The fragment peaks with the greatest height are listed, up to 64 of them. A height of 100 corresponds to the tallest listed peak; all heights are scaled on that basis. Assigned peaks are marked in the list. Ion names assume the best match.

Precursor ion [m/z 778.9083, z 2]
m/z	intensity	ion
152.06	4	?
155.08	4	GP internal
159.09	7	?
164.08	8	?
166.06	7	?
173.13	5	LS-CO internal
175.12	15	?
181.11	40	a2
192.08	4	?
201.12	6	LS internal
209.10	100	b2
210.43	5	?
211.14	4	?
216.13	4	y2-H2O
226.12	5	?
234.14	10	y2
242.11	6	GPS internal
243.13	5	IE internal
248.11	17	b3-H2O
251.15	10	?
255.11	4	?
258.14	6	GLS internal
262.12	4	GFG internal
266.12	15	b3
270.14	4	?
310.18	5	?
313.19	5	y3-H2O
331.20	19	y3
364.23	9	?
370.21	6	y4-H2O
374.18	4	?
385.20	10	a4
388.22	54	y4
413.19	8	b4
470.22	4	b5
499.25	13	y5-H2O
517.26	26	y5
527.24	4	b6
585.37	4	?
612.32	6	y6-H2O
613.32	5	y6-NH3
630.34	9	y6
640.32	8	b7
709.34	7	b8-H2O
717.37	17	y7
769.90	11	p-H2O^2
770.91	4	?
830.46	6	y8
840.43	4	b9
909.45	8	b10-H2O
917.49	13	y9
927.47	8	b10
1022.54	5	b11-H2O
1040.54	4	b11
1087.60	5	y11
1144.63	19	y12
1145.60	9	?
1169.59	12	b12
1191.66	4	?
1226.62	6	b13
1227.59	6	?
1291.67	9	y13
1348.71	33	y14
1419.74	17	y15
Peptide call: HAGFGGLSLSIEGPSK
Certainty: 0.99
Precursor error: +1.7 ppm
Intensity explained: 83%
Bonds covered: 14 of 15
Observed mass: 1555.802 Da
Cleavage: one end was not made by the enzyme
Order taken from the database: S15-K16

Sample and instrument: Enzyme: trypsin. Recorded on Q Exactive.